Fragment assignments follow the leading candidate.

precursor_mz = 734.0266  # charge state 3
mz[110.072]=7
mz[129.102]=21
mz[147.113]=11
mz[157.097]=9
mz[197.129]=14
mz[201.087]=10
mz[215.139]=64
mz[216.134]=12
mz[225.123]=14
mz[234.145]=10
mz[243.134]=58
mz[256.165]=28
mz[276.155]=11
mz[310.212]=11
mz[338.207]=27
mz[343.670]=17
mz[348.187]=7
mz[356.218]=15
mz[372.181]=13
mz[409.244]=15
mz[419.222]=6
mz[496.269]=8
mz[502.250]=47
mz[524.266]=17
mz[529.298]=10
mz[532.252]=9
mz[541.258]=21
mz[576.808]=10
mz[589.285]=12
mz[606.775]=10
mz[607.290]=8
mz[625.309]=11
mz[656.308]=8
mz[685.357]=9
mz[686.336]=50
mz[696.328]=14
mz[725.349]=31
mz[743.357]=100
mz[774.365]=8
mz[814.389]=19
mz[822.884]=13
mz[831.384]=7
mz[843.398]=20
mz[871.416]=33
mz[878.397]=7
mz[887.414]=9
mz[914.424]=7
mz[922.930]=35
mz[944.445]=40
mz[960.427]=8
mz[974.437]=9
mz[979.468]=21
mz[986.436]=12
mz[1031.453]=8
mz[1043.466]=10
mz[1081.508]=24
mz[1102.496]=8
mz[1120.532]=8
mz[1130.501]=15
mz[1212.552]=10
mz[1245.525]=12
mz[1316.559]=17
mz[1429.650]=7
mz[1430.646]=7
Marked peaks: 147.113 (y1 +K); 276.155 (y2 +E); 502.250 (y4 +PE); 589.285 (y5 +S); 686.336 (y6 +P); 343.670 (y6^2); 743.357 (y7 +G); 372.181 (y7^2); 814.389 (y8 +A); 871.416 (y9 +G); 986.436 (y10 +D); 1043.466 (y11 +G); 1130.501 (y12 +S); 1245.525 (y13 +D); 1316.559 (y14 +A); 1429.650 (y15 +L); 129.102 (y1-18); 725.349 (y7-18); 1430.646 (y15 M+1)
Top hit: [+43.0058]-TSARRRLADSGDGAGPSPEEK
Certainty: 99%
Runners-up: -
Modifications: carbamylation on the N-terminus
Elemental formula: C87H146N32O35
Precursor mass error: -2.2 ppm
Intensity explained: 39%
Backbone bonds with an ion: 14 of 20
Protein match: G-patch domain and KOW motifs-containing protein (GPKOW, Q92917)
Taxon: Homo sapiens
Precursor neutral mass: 2199.058 Da

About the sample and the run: The origin of the sample is Homo sapiens. The protease here was trypsin. Spectra were acquired by HCD fragmentation.